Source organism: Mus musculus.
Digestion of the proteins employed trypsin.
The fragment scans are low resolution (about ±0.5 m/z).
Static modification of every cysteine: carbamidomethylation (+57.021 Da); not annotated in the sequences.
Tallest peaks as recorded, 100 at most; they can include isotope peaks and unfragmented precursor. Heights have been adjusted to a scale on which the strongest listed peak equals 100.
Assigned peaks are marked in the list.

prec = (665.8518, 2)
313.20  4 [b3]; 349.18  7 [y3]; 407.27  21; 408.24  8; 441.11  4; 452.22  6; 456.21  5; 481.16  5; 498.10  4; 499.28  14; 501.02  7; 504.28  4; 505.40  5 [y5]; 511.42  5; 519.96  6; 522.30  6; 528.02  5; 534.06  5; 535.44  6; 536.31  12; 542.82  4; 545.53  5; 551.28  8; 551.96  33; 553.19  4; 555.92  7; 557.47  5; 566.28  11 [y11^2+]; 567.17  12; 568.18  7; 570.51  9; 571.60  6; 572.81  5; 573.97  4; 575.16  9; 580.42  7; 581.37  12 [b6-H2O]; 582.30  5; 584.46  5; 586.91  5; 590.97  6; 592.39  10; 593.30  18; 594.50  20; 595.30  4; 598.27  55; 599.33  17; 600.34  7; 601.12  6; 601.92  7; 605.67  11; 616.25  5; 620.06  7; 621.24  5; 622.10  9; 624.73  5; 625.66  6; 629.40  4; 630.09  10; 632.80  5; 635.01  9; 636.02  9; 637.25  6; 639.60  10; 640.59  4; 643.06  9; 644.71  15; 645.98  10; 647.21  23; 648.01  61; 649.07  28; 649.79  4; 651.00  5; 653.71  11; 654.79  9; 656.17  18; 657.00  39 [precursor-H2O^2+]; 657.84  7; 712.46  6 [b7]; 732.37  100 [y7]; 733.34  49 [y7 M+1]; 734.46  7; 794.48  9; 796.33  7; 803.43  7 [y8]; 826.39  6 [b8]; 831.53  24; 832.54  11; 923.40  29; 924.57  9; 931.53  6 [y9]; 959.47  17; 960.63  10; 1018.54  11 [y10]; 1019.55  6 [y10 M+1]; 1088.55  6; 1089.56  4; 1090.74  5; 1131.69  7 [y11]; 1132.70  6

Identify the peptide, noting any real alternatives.
  AQLSQALNGVSDK (confident)

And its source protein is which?
Tripartite motif-containing protein 67 (Trim67, Q505D9), residues 336 to 348.

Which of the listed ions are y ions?
y3, y5, y7, y8, y9, y10 and y11.

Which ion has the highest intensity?
m/z 732.37, ion y7, the last 7 residues (LNGVSDK), charge 1+.